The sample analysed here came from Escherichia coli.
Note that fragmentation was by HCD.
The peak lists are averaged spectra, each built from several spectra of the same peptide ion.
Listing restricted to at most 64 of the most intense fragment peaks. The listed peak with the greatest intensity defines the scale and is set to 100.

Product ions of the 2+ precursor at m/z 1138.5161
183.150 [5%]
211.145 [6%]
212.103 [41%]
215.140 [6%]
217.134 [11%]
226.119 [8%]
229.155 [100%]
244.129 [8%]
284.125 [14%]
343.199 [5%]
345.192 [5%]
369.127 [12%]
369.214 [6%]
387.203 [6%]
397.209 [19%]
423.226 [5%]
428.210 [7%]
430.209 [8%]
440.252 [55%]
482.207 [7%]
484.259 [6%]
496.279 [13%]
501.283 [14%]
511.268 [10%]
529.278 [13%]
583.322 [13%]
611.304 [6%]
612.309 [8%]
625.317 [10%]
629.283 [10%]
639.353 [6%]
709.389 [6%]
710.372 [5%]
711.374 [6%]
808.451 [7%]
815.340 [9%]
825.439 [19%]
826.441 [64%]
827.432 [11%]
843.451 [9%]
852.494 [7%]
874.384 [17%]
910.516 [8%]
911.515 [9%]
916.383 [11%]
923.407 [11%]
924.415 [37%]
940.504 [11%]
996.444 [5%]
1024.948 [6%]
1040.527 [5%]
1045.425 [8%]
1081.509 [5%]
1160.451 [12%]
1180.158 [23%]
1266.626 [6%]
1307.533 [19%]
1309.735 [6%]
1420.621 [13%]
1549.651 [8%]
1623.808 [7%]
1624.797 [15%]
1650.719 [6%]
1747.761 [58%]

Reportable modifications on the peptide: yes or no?
Yes. The peptide carries the following: cysteinylation on C19.

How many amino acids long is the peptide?
20 amino acid residues.

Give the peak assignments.
mz,ion
1747.76,y14
1307.53,y10
874.38,y14(2+)
501.28,a6
529.28,b6
1420.62,y11
369.13,y2
1160.45,y9
916.38,y7
629.28,y4
511.27,b6-H2O
815.34,y6
1549.65,y12
1045.43,y8
226.12,internal AGP
482.21,y3
1650.72,y13
709.39,b8-H2O
1024.95,y17(2+)
996.44,y16(2+)

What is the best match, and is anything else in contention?
1) VGAGPFPTELFDETGEFLC(+119.00)K | firm

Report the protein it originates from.
Adenylosuccinate synthetase (purA, P0A7D4), residues 274 to 293.